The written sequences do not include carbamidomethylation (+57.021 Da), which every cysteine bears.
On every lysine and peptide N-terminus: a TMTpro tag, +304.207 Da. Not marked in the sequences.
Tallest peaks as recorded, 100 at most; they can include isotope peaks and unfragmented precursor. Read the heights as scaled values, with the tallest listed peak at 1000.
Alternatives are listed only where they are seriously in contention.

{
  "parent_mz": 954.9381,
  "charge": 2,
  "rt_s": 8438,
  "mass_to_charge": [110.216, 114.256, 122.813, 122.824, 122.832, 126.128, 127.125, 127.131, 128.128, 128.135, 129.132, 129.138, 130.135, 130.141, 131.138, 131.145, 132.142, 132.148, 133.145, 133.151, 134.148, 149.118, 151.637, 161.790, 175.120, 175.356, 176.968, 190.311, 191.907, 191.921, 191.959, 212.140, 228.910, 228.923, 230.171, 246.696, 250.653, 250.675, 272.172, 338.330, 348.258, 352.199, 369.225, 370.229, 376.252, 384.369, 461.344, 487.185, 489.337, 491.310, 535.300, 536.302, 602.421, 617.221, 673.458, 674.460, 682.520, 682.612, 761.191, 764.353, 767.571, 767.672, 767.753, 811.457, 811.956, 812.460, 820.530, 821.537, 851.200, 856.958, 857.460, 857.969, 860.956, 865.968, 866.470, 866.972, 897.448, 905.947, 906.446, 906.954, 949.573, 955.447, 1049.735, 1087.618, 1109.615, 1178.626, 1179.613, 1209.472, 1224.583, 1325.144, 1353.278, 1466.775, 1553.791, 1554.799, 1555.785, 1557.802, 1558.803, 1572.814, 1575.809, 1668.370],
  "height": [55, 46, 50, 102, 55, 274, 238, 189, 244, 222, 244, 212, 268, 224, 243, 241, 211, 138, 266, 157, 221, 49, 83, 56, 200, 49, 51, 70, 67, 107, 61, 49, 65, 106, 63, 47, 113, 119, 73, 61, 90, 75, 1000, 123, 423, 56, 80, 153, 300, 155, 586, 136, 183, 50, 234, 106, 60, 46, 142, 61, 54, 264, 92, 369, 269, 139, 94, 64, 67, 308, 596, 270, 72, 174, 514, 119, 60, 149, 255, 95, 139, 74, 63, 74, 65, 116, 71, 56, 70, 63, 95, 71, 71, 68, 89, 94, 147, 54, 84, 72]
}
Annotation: y1 (175.120) | y2 (272.172) | y3 (369.225) | b1 (376.252) | b2 (489.337) | b3 (602.421) | b4 (673.458) | b5 (820.530) | b6 (949.573) | y3-NH3 (352.199) | y5-H3PO4 (535.300) | y10-H3PO4 (1209.472) | b8-H3PO4 (1178.626) | a1 (348.258) | a2 (461.344) | prec-H3PO4 2+ (905.947) | reporter ion (126.128) | reporter ion (127.125) | reporter ion (127.131) | reporter ion (128.128) | reporter ion (128.135) | reporter ion (129.132) | reporter ion (129.138) | reporter ion (130.135) | reporter ion (130.141) | reporter ion (131.138) | reporter ion (131.145) | reporter ion (132.142) | reporter ion (132.148) | reporter ion (133.145) | reporter ion (133.151) | reporter ion (134.148) | y3 13C (370.229) | y5-H3PO4 13C (536.302) | b4 13C (674.460) | b5 13C (821.537) | prec-H3PO4 2+ 13C (906.446) | prec-H3PO4 2+ 13C2 (906.954)
Likeliest peptide: AILAFECS[+79.9663]PS[+79.9663]PPR - 0.99
Modified residues: phosphorylation on S8 and phosphorylation on S10 | Elemental formula: C72[13C]7H128N18[15N]2O28P2S | Bond coverage: 9 of 12 | Protein match: XK-related protein 4 (Xkr4, Q5GH67) | Protein positions: 616-628 | Residues whose order the peaks leave open: C7-S10

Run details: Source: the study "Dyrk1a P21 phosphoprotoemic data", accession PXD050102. The analysed material came from Mus musculus. Conditions of this sample: material: whole brain; time: postnatal day 21; extract: phosphopeptide immunoaffinity enrichment. Digestion of the proteins employed trypsin. Run on Orbitrap Fusion, fragmented with HCD.